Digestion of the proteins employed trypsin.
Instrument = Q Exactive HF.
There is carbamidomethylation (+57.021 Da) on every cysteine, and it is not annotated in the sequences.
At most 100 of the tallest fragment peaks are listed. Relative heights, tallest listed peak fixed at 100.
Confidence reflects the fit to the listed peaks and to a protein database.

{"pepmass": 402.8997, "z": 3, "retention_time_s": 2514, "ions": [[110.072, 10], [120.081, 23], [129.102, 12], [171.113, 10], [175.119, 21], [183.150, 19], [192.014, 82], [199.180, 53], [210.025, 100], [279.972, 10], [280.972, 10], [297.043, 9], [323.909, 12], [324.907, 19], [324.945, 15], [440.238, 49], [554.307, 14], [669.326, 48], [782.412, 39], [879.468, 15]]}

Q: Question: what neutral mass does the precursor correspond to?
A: Multiplying (m/z − 1.00728) by 3 gives a neutral mass of 1205.677 Da.

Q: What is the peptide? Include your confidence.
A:
#1 IITPLDEHLR 99%

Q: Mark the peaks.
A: 110.072 = imm(H) | 175.119 = y1 | 199.180 = a2 | 440.238 = y7^2 | 554.307 = y4 | 669.326 = y5 | 782.412 = y6 | 879.468 = y7

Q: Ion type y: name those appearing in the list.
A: y1, y4, y5, y6 and y7.

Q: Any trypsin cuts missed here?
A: None were missed.

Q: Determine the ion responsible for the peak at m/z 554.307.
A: m/z 554.307 is due to y4, that is, the last 4 residues (EHLR), charge 1+.